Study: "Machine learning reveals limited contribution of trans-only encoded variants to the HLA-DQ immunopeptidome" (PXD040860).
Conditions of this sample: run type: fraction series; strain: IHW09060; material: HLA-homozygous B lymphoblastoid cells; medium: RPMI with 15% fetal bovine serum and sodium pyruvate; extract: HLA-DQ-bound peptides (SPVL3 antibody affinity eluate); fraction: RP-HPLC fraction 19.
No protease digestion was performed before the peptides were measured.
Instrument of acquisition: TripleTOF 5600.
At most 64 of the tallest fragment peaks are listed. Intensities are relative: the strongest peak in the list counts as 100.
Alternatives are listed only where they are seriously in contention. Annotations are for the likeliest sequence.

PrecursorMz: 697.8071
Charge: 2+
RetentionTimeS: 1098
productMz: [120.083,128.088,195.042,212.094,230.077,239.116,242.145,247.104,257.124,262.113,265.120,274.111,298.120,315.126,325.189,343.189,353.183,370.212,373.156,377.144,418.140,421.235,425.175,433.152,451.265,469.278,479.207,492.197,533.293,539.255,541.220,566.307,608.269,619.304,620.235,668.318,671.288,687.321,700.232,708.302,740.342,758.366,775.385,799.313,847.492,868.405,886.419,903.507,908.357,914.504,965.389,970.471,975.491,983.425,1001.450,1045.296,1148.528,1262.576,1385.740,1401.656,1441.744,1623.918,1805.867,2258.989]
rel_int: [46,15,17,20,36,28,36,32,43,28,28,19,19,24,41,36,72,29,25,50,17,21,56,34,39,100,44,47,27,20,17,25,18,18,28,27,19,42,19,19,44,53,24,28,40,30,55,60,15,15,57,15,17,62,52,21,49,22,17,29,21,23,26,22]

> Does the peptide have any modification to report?
No modification to report.

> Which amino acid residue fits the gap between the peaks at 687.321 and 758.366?
The match is alanine (A): gap 71.045, residue mass 71.037.

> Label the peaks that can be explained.
mz,ion
247.104,y(2)
708.302,y(6)
257.124,b(2)
370.212,b(3)
469.278,b(4)
687.321,b(6)
758.366,b(7)
886.419,b(8)
1001.450,b(9)
1148.528,b(10)
1262.576,b(11)
230.077,y(2)-NH3
377.144,y(3)-NH3
492.197,y(4)-NH3
620.235,y(5)-NH3
908.357,y(8)-H2O
239.116,b(2)-H2O
353.183,b(3)-NH3
451.265,b(4)-H2O
566.307,b(5)-H2O
740.342,b(7)-H2O
868.405,b(8)-H2O
983.425,b(9)-H2O
418.140,DCAQ internal
120.083,immonium F

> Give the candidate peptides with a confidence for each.
QQLVDCAQDFNN [99%]

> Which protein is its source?
Pro-cathepsin H (CTSH, P09668), residues 167 to 178.

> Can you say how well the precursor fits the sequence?
theoretical_mz=697.8039; error=+4.6 ppm.

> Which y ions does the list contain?
y2 and y6.